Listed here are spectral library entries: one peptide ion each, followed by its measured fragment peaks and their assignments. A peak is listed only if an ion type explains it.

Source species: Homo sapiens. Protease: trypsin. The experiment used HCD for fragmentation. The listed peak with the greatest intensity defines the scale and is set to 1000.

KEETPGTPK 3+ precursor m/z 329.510
70.066;712 <imm. P>
74.061;1000 <y1++>
84.045;420 <imm. E-H2O>
84.082;639 <imm. K-NH3>
102.056;210 <imm. E>
129.103;480 <y1-H2O>
130.087;326 <y1-NH3>
147.113;516 <y1>
226.156;70 <y2-H2O>
240.135;59 <b2-H2O>
244.166;269 <y2>
250.149;58 <y5++>
258.147;108 <b2>
384.226;110 <y4-H2O>
499.289;58 <y5>
Match probability: 95%

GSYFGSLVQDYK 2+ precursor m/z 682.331
101.072;85 <imm. Q>
120.081;430 <imm. F>
129.103;256 <y1-H2O>
130.087;113 <y1-NH3>
136.076;1000 <imm. Y>
147.113;181 <y1>
173.129;79 <int SL-CO>
201.124;92 <int SL>
205.099;40 <int FG>
240.135;63 <int GSL-H2O>
244.094;37 <int QD>
258.146;61 <int GSL>
290.114;237 <b3-H2O>
308.126;65 <b3>
310.176;112 <y2>
425.206;66 <y3>
536.235;51 <y4-NH3>
553.263;98 <y4>
652.334;113 <y5>
765.418;56 <y6>
852.450;81 <y7>
909.470;321 <y8>
1056.541;129 <y9>
Match probability: 99%